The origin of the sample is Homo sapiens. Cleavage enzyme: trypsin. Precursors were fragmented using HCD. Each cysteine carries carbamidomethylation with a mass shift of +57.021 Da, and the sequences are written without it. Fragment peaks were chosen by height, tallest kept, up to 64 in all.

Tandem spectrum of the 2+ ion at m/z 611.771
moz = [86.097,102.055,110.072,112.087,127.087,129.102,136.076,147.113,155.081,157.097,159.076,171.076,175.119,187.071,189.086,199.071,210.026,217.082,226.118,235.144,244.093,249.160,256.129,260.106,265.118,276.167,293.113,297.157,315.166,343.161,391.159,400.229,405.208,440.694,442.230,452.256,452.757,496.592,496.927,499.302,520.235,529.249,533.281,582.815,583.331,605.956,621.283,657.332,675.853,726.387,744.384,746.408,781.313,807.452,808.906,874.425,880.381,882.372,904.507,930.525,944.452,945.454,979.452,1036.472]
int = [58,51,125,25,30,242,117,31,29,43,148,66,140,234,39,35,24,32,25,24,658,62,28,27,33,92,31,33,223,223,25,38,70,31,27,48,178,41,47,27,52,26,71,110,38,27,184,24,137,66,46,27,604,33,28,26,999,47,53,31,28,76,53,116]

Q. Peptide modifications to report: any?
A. Yes, this peptide has deamidation on N8.

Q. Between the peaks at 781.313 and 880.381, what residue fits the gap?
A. Gap 99.068: valine (V), residue mass 99.068.

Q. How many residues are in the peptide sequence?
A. The peptide is 11 residues long.

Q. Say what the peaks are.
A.
* 175.119 = y(1) +R
* 276.167 = y(2) +T
* 405.208 = y(3) +E
* 520.235 = y(4) +N(deam)
* 621.283 = y(5) +T
* 781.313 = y(6) +C
* 391.159 = y(6)++
* 880.381 = y(7) +V
* 440.694 = y(7)++
* 979.452 = y(8) +V
* 1036.472 = y(9) +G
* 187.071 = b(2) +DA
* 244.093 = b(3) +G
* 343.161 = b(4) +V
* 442.230 = b(5) +V
* 159.076 = a(2)
* 315.166 = a(4)
* 129.102 = int GV-CO
* 157.097 = int GV
* 189.086 = int TN(deam)-CO
* 199.071 = int TN(deam)-H2O
* 217.082 = int TN(deam)
* 260.106 = int VC
* 102.055 = imm. E
* 112.087 = imm. R-NH3

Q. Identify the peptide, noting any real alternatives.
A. DAGVVCTN(deam)ETR (confidence 99%)